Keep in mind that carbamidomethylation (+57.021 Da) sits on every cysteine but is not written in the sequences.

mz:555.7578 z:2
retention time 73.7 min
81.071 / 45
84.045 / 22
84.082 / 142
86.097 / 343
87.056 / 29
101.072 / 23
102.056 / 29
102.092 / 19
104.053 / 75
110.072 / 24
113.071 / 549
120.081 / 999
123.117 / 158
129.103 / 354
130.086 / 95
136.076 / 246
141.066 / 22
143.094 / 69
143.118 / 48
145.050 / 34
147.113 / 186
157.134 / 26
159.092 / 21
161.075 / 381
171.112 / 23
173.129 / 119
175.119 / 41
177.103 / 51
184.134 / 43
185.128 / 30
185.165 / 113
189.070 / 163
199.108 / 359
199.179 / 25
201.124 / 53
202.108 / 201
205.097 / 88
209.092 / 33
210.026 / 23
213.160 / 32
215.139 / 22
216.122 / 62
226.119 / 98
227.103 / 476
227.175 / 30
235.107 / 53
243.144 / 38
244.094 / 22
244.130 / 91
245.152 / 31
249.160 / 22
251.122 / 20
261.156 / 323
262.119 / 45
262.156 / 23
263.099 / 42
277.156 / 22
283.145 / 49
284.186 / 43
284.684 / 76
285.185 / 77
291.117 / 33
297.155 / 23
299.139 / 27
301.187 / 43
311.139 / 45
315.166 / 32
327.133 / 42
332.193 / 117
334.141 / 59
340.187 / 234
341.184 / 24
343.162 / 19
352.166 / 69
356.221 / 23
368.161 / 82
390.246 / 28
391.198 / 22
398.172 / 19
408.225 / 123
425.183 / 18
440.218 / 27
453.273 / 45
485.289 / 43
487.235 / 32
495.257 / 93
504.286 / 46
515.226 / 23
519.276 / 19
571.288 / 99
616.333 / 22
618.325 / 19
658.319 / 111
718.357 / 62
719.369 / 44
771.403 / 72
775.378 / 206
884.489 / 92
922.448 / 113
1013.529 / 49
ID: GMFGFYFNK 99%
Molecular formula: C55H71N11O12S; Monoisotopic mass: 1109.5004 Da; Bonds covered: 7 of 8; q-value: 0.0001; Protein's organism: Ectocarpus siliculosus; Order not shown by the fragments: G1-M2
Fragment matches:
immonium K-NH3: 84.082
immonium N: 87.056
immonium M: 104.053
immonium F: 120.081
y(1)-H2O: 129.103
y(1)-NH3: 130.086
immonium Y: 136.076
y(1): 147.113
a(2): 161.075
b(2): 189.070
y(2)-H2O: 243.144
y(2)-NH3: 244.130
y(2): 261.156
int FGF: 352.166
int GFY: 368.161
y(3)-NH3: 391.198
y(3): 408.225
int YFN: 425.183
y(4): 571.288
y(5): 718.357
y(6): 775.378
y(7): 922.448

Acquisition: The sample comes from Ectocarpus siliculosus. Conditions of this sample: strain: Ec32; material: histones from isolated nuclei; extract: acid-extracted histones, SDS-PAGE gel band, protease digest. enzyme=trypsin. Instrument: Q Exactive HF-X (fragmentation by HCD).